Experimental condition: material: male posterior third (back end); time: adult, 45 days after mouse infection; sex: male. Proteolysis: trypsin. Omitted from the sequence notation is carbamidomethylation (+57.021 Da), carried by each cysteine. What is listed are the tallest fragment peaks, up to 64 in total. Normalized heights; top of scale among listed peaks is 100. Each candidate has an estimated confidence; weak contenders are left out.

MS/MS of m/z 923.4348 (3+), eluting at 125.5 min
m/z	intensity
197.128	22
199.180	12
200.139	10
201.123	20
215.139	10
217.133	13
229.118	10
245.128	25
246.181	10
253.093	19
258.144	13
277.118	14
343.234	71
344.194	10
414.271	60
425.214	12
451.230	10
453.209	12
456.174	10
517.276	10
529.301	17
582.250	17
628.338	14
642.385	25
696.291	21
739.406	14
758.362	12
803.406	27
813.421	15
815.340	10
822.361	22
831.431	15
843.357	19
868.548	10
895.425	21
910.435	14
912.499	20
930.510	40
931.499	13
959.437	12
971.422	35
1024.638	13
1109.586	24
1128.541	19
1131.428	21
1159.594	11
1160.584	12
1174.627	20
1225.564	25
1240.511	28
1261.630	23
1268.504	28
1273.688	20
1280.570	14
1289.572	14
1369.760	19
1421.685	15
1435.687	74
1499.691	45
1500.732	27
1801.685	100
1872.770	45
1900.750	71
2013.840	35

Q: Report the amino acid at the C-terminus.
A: Lysine, K.

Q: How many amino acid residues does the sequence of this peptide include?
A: 24 residues long.

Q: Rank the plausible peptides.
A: SIDHENFQCHMTEDGVLILDAPVK (0.99)

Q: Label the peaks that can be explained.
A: b(15) at 1801.685, y(3) at 343.234, b(16) at 1900.750, y(4) at 414.271, a(16) at 1872.770, b(17) at 2013.840, b(8) at 971.422, a(10) at 1240.511, b(10) at 1268.504, y(6) at 642.385, int(PV) at 197.128, b(6) at 696.291, b(2) at 201.123, y(13) at 1369.760, int(DH) at 253.093, b(7) at 843.357, b(5) at 582.250, y(5) at 529.301, y(10) at 1024.638, a(4) at 425.214, b(4) at 453.209, int(ID) at 229.118, y(8) at 868.548, y(2) at 246.181

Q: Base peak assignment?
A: m/z 1801.685 is due to b(15), that is, the first 15 residues (SIDHENFQCHMTEDG), charge 1+.